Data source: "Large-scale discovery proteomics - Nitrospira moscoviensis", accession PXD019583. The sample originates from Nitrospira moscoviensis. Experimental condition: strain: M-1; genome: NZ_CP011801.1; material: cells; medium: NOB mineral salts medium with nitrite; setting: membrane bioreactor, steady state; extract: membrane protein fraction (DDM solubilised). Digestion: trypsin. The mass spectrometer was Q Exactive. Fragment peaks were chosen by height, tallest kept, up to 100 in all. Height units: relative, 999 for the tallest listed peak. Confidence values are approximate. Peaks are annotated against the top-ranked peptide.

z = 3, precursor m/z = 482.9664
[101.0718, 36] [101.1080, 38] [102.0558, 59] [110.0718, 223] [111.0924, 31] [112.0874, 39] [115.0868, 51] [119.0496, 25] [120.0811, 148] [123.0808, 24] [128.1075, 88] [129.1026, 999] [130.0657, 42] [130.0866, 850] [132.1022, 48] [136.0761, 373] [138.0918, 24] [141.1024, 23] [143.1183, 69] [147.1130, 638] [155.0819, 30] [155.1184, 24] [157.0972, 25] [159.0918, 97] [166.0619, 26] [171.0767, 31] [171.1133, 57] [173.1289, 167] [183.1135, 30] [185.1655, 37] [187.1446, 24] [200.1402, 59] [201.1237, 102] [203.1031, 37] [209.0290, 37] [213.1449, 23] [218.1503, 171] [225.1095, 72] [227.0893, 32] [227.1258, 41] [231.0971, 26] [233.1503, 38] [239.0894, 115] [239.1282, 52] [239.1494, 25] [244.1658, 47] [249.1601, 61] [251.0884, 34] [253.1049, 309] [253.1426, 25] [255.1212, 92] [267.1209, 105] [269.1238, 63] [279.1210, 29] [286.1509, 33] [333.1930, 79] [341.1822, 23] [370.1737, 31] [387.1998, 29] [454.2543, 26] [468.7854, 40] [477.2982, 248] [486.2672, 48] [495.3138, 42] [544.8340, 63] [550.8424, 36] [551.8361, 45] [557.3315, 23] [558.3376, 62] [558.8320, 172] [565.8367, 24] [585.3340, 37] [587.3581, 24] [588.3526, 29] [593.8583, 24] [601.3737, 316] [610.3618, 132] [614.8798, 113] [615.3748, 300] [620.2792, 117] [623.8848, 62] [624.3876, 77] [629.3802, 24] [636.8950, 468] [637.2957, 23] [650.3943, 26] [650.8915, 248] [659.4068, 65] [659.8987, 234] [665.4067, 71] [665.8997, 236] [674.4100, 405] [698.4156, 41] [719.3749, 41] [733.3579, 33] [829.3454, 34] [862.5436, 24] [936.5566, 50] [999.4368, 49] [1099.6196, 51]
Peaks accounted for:
- y1 +K, 147.1130
- y2 +A, 218.1503
- y5 +RYL, 650.3943
- y7 +LV, 862.5436
- y10²⁺ +ERV, 623.8848
- y11²⁺ +T, 674.4100
- b2 +VT, 201.1237
- b4 +ER, 486.2672
- b5 +V, 585.3340
- b6 +L, 698.4156
- b8²⁺ +VR, 477.2982
- b9²⁺ +Y, 558.8320
- b10²⁺ +L, 615.3748
- b11²⁺ +A, 650.8915
- y1-H2O, 129.1026
- y1-NH3, 130.0866
- y2-H2O, 200.1402
- y10-H2O²⁺, 614.8798
- y11-H2O²⁺, 665.4067
- y11-NH3²⁺, 665.8997
- b2-H2O, 183.1135
- b8-NH3, 936.5566
- b8-NH3²⁺, 468.7854
- b9-NH3, 1099.6196
- a2, 173.1289
- int TE-CO, 203.1031
- int TE, 231.0971
- int ER, 286.1509
- int TER, 387.1998
- Imm-K, 101.1080
- Imm-E, 102.0558
- Imm-R-NH3, 112.0874
- Imm-Y, 136.0761
- y10²⁺ M+1, 624.3876
Interpretation: VTERVLVRYLAK (firm, 99%)
Mods: none; Theoretical neutral mass: 1445.8718 Da; Precursor error: +3.8 ppm; Bonds covered: 10 of 11; Protein match: Vitamin B12-dependent ribonucleotide reductase (nrdJ, A0A0K2GCN6); Residues: 931-942; Precursor neutral mass: 1445.877 Da; Order taken from the database: E3-R4